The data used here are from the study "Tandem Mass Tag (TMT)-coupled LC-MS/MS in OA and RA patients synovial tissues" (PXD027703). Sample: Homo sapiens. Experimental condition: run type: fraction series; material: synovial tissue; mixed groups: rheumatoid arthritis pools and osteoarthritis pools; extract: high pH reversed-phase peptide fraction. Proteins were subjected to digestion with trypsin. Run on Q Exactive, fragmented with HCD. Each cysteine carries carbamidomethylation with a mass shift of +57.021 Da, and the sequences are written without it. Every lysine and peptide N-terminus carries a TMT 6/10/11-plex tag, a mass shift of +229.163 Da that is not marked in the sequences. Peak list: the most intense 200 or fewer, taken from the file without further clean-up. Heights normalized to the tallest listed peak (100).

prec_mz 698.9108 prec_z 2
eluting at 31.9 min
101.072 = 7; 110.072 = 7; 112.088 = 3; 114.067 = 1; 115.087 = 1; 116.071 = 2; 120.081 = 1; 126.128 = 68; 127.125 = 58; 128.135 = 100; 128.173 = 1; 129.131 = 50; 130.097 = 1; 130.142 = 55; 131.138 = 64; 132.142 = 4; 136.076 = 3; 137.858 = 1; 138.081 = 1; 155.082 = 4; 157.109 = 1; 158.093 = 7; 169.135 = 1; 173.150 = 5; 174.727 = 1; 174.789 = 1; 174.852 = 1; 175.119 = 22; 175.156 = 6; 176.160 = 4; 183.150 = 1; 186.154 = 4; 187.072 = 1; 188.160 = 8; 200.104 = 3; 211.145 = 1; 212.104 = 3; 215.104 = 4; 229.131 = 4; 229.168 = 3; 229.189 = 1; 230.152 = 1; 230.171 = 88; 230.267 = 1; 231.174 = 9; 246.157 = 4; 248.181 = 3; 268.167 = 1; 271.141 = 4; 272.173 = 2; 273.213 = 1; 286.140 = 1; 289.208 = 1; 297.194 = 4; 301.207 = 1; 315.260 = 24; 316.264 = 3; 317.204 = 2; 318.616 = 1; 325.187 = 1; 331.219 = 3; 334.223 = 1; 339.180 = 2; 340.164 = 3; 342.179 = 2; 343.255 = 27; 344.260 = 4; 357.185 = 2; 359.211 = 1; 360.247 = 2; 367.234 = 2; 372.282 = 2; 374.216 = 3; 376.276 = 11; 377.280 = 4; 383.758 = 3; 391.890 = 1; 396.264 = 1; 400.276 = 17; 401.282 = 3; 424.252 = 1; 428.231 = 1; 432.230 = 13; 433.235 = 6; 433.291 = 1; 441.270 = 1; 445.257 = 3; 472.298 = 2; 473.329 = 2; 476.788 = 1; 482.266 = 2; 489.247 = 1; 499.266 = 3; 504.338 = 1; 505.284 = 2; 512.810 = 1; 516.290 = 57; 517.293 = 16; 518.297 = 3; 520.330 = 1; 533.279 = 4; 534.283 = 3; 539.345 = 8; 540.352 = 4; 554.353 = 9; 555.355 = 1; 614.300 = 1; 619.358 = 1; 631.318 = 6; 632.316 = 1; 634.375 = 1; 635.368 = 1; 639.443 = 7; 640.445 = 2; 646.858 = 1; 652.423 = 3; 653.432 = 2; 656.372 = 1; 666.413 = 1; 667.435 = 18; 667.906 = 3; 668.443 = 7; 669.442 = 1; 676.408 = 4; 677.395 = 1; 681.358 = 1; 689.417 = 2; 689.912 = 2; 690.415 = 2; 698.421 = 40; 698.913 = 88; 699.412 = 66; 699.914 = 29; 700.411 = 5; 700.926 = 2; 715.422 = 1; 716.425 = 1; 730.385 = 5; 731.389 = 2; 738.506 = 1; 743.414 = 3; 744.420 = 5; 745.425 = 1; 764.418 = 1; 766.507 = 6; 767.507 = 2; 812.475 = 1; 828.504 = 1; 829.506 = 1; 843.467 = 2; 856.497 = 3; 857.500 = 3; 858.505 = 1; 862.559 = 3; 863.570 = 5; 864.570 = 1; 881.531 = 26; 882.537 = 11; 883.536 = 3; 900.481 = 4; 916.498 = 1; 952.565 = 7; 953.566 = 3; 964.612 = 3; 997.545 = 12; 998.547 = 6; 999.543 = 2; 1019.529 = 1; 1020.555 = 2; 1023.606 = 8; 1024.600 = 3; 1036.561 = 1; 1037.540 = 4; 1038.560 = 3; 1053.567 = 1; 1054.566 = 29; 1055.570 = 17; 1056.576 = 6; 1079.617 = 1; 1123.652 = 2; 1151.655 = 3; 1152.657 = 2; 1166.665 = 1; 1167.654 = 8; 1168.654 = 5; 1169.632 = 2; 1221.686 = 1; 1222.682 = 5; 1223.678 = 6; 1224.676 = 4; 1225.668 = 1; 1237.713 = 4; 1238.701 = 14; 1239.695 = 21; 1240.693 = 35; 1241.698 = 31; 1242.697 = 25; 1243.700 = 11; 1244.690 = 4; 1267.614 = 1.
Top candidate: LGPGLVDAAQAR (99%)
PTMs: only the fixed ones | Elemental formula: C58[13C]4H106N17[15N]O18 | Calculated monoisotopic mass: 1395.8037 Da | Bond coverage: 10 of 11 | Source protein: Amine oxidase [copper-containing] 3 (AOC3, Q16853) | Residues: 79-90 | Protein's organism: Homo sapiens | Neutral mass: 1395.807 Da
What each peak is: 175.12 -> y1 +R | 246.16 -> y2 +A | 374.22 -> y3 +Q | 445.26 -> y4 +A | 516.29 -> y5 +A | 631.32 -> y6 +D | 730.39 -> y7 +V | 843.47 -> y8 +L | 997.55 -> y10 +PG | 1054.57 -> y11 +G | 343.26 -> b1 +L | 400.28 -> b2 +G | 554.35 -> b4 +PG | 667.44 -> b5 +L | 766.51 -> b6 +V | 881.53 -> b7 +D | 952.57 -> b8 +A | 1023.61 -> b9 +A | 1151.66 -> b10 +Q | 157.11 -> y1-H2O | 158.09 -> y1-NH3 | 229.13 -> y2-NH3 | 357.19 -> y3-NH3 | 428.23 -> y4-NH3 | 1036.56 -> y11-H2O | 1037.54 -> y11-NH3 | 315.26 -> a1 | 372.28 -> a2 | 639.44 -> a5 | 738.51 -> a6 | 698.91 -> p²⁺ | 155.08 -> GP internal | 187.07 -> DA internal | 200.10 -> AQ internal | 212.10 -> GPG internal | 215.10 -> VD internal | 268.17 -> PGL internal | 271.14 -> AAQ internal | 286.14 -> VDA internal | 325.19 -> GPGL internal | 342.18 -> AAQA internal | 367.23 -> PGLV internal | 101.07 -> Imm-Q | 112.09 -> Imm-R-NH3 | 230.17 -> whole tag | 126.13 -> reporter ion | 127.13 -> reporter ion | 128.14 -> reporter ion | 129.13 -> reporter ion | 130.14 -> reporter ion | 131.14 -> reporter ion | 132.14 -> reporter ion M+1 | 231.17 -> whole tag M+1 | 316.26 -> a1 M+1 | 344.26 -> b1 M+1 | 401.28 -> b2 M+1 | 517.29 -> y5 M+1 | 518.30 -> y5 M+2 | 555.36 -> b4 M+1 | 632.32 -> y6 M+1 | 640.45 -> a5 M+1 | 668.44 -> b5 M+1 | 669.44 -> b5 M+2 | 699.41 -> p²⁺ M+1 | 699.91 -> p²⁺ M+2 | 700.41 -> p²⁺ M+3 | 731.39 -> y7 M+1 | 767.51 -> b6 M+1 | 882.54 -> b7 M+1 | 883.54 -> b7 M+2 | 953.57 -> b8 M+1 | 998.55 -> y10 M+1 | 999.54 -> y10 M+2 | 1055.57 -> y11 M+1 | 1056.58 -> y11 M+2 | 1152.66 -> b10 M+1